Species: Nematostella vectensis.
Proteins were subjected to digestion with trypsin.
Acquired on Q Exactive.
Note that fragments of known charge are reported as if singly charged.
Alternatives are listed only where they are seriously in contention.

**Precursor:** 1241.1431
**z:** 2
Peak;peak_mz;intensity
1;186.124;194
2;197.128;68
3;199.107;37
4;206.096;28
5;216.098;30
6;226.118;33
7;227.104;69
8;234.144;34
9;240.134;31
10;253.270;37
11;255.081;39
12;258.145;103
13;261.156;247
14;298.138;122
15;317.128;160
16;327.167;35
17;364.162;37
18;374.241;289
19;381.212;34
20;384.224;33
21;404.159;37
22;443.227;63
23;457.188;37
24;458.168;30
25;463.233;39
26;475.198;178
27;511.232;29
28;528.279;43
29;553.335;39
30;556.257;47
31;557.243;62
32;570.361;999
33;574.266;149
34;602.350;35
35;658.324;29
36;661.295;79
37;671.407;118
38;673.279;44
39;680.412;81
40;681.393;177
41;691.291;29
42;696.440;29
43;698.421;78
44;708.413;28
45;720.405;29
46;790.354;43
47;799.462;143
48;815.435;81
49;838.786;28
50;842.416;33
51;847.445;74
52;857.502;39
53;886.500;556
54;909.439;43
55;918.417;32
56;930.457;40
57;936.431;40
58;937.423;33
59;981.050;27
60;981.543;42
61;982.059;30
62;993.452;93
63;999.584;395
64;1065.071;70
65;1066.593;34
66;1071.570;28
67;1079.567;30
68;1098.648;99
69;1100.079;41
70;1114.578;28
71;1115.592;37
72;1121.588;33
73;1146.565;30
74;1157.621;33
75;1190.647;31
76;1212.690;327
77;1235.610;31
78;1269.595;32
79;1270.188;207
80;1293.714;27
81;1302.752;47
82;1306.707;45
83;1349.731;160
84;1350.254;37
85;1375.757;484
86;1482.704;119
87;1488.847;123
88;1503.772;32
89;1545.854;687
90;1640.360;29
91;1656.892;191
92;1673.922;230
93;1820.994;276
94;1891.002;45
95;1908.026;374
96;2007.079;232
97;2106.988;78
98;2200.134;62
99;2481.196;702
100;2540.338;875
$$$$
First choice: MGQSAVSFQGLYNVLSTQPVLNK
How sure: near certain
Modifications: none
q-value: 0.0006
Observed mass: 2480.272 Da
Peak identities: {"197.128": "int PV", "216.098": "int QS", "226.118": "int QP", "240.134": "int SAV-H2O", "258.145": "int SAV", "261.156": "y2", "317.128": "b3", "327.167": "int TQP", "374.241": "y3", "404.159": "b4", "457.188": "b5-H2O", "458.168": "b5-NH3", "475.198": "b5", "553.335": "y5-NH3", "556.257": "b6-H2O", "557.243": "b6-NH3", "570.361": "y5", "574.266": "b6", "661.295": "b7", "681.393": "y6-NH3", "698.421": "y6", "790.354": "b8-H2O", "799.462": "y7", "886.500": "y8", "918.417": "b9-H2O", "936.431": "b9", "993.452": "b10", "999.584": "y9", "1098.648": "y10", "1212.690": "y11", "1269.595": "b12", "1375.757": "y12", "1482.704": "b14", "1488.847": "y13", "1545.854": "y14", "1656.892": "y15-NH3", "1673.922": "y15", "1820.994": "y16", "1891.002": "y17-NH3", "1908.026": "y17", "2007.079": "y18"}